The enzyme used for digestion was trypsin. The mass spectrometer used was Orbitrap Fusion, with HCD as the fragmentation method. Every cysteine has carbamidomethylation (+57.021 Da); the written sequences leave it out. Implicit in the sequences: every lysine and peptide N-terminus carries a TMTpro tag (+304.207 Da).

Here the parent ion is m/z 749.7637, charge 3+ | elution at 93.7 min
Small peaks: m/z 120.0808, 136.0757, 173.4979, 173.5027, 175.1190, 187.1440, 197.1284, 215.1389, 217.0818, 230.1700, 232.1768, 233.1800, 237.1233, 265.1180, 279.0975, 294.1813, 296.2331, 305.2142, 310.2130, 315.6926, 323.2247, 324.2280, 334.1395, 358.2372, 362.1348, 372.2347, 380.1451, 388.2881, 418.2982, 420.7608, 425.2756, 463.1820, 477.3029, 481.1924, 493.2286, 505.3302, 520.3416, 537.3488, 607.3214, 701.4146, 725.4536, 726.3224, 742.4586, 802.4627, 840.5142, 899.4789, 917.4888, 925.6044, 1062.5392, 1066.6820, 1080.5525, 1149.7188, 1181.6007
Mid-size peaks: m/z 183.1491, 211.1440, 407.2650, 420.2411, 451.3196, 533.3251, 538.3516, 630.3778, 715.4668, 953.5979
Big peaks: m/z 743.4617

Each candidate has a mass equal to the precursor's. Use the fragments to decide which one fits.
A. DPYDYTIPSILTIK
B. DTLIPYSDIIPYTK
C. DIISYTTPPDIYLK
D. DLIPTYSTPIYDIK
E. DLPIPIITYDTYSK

It's E: DLPIPIITYDTYSK. Series b and y, matched ions: 3 for A, 2 for B, 3 for C, 4 for D and 14 for E.

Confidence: secure
Ions assigned:
136.0757 → imm. Y
183.1491 → internal-LP-CO
187.1440 → internal-IT-CO
197.1284 → internal-IT-H2O
211.1440 → internal-LP
215.1389 → internal-IT
217.0818 → internal-DT
237.1233 → internal-TY-CO
265.1180 → internal-TY
279.0975 → internal-YD
305.2142 → whole tag
324.2280 → internal-LPI
362.1348 → internal-TYD-H2O
380.1451 → internal-TYD
420.2411 → b1
425.2756 → internal-PIIT
451.3196 → y1
481.1924 → internal-TYDT
493.2286 → internal-ITYD
505.3302 → a2
520.3416 → y2-H2O
533.3251 → b2
538.3516 → y2
630.3778 → b3
701.4146 → y3
715.4668 → a4
725.4536 → b4-H2O
743.4617 → b4
802.4627 → y4
840.5142 → b5
899.4789 → y5-H2O
917.4888 → y5
925.6044 → a6
953.5979 → b6
1062.5392 → y6-H2O
1066.6820 → b7
1080.5525 → y6
1149.7188 → b8-H2O
1181.6007 → y7